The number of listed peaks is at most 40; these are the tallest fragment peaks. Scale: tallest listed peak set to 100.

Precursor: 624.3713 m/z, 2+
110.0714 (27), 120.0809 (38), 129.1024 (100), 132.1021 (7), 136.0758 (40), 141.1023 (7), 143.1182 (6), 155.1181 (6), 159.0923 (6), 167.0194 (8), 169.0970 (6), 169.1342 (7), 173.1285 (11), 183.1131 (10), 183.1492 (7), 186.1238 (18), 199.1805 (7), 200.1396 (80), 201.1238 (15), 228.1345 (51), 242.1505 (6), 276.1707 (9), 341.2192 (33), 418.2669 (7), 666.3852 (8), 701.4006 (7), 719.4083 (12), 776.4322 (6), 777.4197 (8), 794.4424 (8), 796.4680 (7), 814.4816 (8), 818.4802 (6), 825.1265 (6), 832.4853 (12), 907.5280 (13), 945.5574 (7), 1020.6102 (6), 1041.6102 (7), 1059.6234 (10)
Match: NLILQTFKTVA
Est. probability: 0.99
Modifications: none | Chemical formula: C58H98N14O16 | Precursor mass error: -0.4 ppm | Intensity explained: 51% | Bond coverage: 6 of 10 | Protein: Programmed cell death protein 10 (PDCD10, Q9BUL8) | Residues: 202-212 | Observed mass: 1246.728 Da | Residues whose order the peaks leave open: N1-L2, T6-F7, K8-T9, V10-A11
Fragment matches:
ion	m/z
a2	200.1396
b2	228.1345
immonium F	120.0809
b3	341.2192
int. TV	201.1238
y8	907.5280
int. TV-CO	173.1285
b9	1059.6234
int. TV-H2O	183.1131
int. FK	276.1707
y6	666.3852
y7-NH3	777.4197
y7	794.4424
b9-H2O	1041.6102
y4	418.2669
int. LQ	242.1505
y7-H2O	776.4322
y9	1020.6102

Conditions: Organisms in this study: Escherichia coli and Homo sapiens. The sample: strain: A549; material: cells. The workflow contained no protease digestion step. Spectra from Orbitrap Exploris 480, fragmentation method HCD.